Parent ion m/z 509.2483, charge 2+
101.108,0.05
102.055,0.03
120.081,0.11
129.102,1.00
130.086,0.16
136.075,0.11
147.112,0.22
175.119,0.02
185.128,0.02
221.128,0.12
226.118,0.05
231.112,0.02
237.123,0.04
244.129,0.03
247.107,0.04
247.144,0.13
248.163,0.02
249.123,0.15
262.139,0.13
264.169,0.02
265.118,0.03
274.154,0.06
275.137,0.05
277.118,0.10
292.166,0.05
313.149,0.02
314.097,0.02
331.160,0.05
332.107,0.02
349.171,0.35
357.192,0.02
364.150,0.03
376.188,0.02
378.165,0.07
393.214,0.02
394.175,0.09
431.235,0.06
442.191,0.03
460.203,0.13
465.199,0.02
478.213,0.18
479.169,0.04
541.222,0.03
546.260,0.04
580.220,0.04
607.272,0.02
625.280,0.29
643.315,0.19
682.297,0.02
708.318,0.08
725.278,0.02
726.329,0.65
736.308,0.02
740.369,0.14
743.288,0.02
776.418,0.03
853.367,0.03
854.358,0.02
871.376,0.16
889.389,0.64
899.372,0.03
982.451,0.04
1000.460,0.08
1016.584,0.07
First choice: KYTFESDK
Confidence: almost certain, 99%
Modifications: none; Molecular formula: C46H68N10O16; Calculated monoisotopic mass: 1016.4815 Da; Error: +0.6 ppm; Intensity explained: 80%; From protein: Titin (Ttn, A2ASS6); Location: 33526-33533; Organism: Mus musculus; Measured neutral mass: 1016.482 Da; Order not fixed by the main ion series: none
Peak identities:
y1 147.112
y2 262.139
y3 349.171
y4 478.213
y5 625.280
y6 726.329
y7 889.389
b2 292.166
b3 393.214
b7 871.376
y1-H2O 129.102
y1-NH3 130.086
y2-H2O 244.129
y3-H2O 331.160
y4-H2O 460.203
y5-H2O 607.272
y6-H2O 708.318
b2-H2O 274.154
b2-NH3 275.137
b3-NH3 376.188
b7-H2O 853.367
b7-NH3 854.358
a1 101.108
a2 264.169
TF-CO internal 221.128
TF-H2O internal 231.112
YT-CO internal 237.123
YT-H2O internal 247.107
TF internal 249.123
YT internal 265.118
FE internal 277.118
ESD-H2O internal 314.097
ESD internal 332.107
FES internal 364.150
TFE internal 378.165
TFES internal 465.199
E immonium 102.055
F immonium 120.081
Y immonium 136.075

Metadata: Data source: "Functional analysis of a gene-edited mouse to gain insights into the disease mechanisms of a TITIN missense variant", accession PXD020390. Sampled organism(s): Mus musculus. Recorded for this sample: material: heart. Enzyme used for proteolysis: trypsin. Acquired on Q Exactive.